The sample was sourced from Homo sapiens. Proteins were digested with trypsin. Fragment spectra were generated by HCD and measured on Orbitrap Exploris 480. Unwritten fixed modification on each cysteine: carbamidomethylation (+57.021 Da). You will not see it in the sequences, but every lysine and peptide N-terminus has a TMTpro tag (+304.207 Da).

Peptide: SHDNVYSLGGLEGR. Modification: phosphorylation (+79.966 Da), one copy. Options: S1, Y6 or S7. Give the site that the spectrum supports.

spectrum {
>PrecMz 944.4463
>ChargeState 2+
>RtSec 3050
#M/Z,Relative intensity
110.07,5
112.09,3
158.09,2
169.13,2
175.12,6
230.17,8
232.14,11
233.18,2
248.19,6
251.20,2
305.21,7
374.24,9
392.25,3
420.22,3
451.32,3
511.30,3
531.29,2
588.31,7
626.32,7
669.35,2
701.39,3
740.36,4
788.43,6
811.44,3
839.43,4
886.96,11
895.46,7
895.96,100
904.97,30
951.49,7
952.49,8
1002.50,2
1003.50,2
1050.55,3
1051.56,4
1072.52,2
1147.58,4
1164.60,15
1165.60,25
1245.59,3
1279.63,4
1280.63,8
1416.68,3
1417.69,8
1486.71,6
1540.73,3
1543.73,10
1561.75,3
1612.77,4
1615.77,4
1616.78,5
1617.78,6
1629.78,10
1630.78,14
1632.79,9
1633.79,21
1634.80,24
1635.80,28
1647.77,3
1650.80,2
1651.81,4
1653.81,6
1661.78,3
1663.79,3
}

Modified at S1: S[Phospho]HDNVYSLGGLEGR. The modification must be on S1, not on Y6, to fit y_9 at 951.49, y_11 at 1164.60 and y_12 at 1279.63. y_8 at 788.43, y_9 at 951.49 and y_11 at 1164.60 can be explained by S1 but not by S7.

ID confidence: 99%
Matched peaks: [(1164.60, "y_11"), (232.14, "y_2"), (952.49, "y_9 13C"), (895.46, "p-H3PO4^2"), (305.21, "cleaved tag"), (588.31, "y_6"), (626.32, "b_3-H3PO4"), (951.49, "y_9"), (175.12, "y_1"), (788.43, "y_8"), (110.07, "imm. H"), (1051.56, "y_10 13C"), (1279.63, "y_12"), (839.43, "b_5-H3PO4"), (740.36, "b_4-H3PO4"), (1147.58, "y_11-NH3"), (511.30, "b_2-H3PO4"), (701.39, "y_7"), (1050.55, "y_10"), (1416.68, "y_13"), (112.09, "imm. R-NH3"), (158.09, "y_1-NH3"), (1003.50, "b_6-H3PO4 13C"), (531.29, "y_5"), (1002.50, "b_6-H3PO4")]